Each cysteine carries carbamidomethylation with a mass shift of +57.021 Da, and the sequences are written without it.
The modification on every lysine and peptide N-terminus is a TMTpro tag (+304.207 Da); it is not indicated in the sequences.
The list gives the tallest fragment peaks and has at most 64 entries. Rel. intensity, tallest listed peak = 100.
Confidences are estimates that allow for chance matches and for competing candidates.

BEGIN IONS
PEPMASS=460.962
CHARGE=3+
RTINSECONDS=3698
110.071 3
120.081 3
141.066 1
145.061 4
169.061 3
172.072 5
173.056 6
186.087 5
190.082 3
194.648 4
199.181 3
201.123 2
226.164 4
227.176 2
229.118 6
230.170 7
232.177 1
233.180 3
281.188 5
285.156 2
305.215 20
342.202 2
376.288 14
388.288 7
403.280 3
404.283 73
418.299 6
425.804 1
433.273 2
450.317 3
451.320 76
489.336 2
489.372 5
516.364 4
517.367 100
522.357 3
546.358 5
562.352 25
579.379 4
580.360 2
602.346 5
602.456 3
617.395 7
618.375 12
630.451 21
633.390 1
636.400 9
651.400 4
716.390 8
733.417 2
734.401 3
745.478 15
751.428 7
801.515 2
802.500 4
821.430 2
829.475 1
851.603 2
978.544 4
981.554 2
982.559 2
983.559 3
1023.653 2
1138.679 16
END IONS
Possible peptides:
  VLLDGQK (prob. 99%)
Modified residues: only the fixed ones | Chemical formula: C50[13C]14H111N11[15N]4O17 | Bonds covered: 6 of 6 | Source protein: Similar to CLIP-170-related protein (Predicted) (Clip3, A6J9W1) | Location: 300-306 | Taxon: Rattus norvegicus | Observed mass: 1379.864 Da
What each peak is: 517.367 -> b_2 | 451.320 -> y_1 | 404.283 -> b_1 | 562.352 -> y_2-NH3 | 630.451 -> b_3 | 305.215 -> tag ion | 745.478 -> b_4 | 376.288 -> a_1 | 636.400 -> y_3 | 751.428 -> y_4 | 173.056 -> int. DG | 229.118 -> int. LD | 489.372 -> a_2 | 186.087 -> int. GQ | 579.379 -> y_2 | 145.061 -> int. DG-CO | 802.500 -> b_5 | 226.164 -> y_1²⁺ | 602.456 -> a_3 | 734.401 -> y_4-NH3 | 199.181 -> int. LL-CO | 342.202 -> int. LLD | 227.176 -> int. LL | 733.417 -> y_4-H2O | 201.123 -> int. LD-CO

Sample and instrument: Material from Rattus norvegicus was analysed. Recorded for this sample: material: hippocampus; time: young adult (8 weeks old at start); tmt mix: ethanol gavage and water gavage rats; fraction: 11. Digestion: trypsin. Acquisition was done on Q Exactive HF.